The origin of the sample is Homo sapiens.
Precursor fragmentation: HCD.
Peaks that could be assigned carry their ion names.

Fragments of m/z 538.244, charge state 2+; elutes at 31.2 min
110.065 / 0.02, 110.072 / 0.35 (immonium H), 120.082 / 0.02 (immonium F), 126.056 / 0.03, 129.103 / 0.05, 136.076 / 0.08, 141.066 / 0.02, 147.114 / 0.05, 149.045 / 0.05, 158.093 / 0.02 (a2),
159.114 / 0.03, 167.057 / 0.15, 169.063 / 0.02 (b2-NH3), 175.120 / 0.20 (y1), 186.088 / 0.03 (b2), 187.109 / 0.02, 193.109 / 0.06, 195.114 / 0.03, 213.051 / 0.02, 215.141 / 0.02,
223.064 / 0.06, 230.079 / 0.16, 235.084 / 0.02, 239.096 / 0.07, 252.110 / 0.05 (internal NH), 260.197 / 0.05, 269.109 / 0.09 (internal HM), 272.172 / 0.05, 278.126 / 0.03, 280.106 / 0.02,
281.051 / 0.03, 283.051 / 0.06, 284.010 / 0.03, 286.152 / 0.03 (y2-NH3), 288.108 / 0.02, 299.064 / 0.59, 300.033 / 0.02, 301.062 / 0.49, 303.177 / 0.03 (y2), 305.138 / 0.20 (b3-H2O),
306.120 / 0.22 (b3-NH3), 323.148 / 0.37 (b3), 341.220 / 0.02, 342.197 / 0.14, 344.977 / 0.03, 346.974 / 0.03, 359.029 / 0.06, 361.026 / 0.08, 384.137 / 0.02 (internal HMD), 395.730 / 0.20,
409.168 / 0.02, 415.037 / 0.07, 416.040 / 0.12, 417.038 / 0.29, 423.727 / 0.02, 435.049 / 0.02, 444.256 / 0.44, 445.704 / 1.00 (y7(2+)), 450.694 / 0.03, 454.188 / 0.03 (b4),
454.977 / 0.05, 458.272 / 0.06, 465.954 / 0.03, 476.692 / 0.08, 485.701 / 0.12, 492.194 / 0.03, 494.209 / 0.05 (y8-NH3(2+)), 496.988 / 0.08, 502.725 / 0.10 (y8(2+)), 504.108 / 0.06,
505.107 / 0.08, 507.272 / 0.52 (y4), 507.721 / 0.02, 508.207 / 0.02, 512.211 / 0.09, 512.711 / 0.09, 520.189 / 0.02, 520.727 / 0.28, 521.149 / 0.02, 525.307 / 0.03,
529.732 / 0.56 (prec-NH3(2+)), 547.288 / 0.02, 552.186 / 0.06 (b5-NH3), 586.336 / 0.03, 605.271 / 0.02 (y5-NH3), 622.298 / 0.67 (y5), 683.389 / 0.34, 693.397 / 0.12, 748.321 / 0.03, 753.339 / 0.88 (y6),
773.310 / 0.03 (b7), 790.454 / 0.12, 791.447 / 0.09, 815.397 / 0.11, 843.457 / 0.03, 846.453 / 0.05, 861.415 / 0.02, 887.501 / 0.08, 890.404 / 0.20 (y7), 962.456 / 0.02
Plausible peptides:
1) ANHMDGFQR	confident
PTMs: none
Chemical formula: C44H66N16O14S
Calculated mass: 1074.4665 Da
Backbone bonds with an ion: 7 of 8
From protein: Phosphatidylinositol-3-phosphatase SAC1 (SACM1L, Q9NTJ5)
Protein's organism: Homo sapiens
Residues whose order the peaks leave open: G6-F7